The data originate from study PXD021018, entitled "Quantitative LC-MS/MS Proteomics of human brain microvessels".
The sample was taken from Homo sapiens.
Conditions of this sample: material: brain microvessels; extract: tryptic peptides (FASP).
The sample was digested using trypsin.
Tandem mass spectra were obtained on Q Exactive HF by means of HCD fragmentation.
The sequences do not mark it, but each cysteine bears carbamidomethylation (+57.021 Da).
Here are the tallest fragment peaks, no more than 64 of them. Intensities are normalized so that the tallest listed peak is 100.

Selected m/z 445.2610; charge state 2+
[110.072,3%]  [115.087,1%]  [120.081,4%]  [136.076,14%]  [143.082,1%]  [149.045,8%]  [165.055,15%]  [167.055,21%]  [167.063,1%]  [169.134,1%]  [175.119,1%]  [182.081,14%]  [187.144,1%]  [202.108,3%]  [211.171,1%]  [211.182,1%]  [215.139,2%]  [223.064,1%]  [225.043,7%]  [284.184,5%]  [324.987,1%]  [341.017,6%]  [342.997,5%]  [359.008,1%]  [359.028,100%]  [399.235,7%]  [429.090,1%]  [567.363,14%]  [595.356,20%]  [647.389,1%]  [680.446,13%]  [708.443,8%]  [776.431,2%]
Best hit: LERPVIY (firm, 99%)
Elemental formula: C42H68N10O11 | Calculated monoisotopic mass: 888.5069 Da | Error: +0.6 ppm | Share of listed intensity explained: 33% | Bond coverage: 5 of 6 | From protein: Amine oxidase [flavin-containing] B (MAOB, P27338) | Protein positions: 231-237 | Neutral mass: 888.507 Da
Assigned peaks:
b5	595.356
a5	567.363
immonium Y	136.076
y1	182.081
a6	680.446
b6	708.443
b3	399.235
a2	215.139
y6	776.431
y5	647.389